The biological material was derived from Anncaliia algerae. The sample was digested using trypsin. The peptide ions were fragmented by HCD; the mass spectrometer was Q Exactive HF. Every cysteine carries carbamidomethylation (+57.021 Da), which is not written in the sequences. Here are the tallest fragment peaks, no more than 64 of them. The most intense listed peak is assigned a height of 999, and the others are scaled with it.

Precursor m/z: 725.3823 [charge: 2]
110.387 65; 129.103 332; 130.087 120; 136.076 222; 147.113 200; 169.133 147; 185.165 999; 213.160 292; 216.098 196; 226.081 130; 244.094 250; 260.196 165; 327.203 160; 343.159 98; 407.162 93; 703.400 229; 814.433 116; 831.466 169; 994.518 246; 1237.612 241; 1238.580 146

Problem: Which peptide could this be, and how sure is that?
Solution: LVNEYQTNDIIK [confident]

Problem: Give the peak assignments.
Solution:
a2 185.165
y1-H2O 129.103
b2 213.160
internal NE 244.094
y8 994.518
y10 1237.612
y6 703.400
imm(Y) 136.076
y1 147.113
internal TN 216.098
y7 831.466
y2 260.196
b3 327.203
internal NE-H2O 226.081
y1-NH3 130.087
y7-NH3 814.433
internal VNE 343.159

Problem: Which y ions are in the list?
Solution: y1, y2, y6, y7, y8 and y10.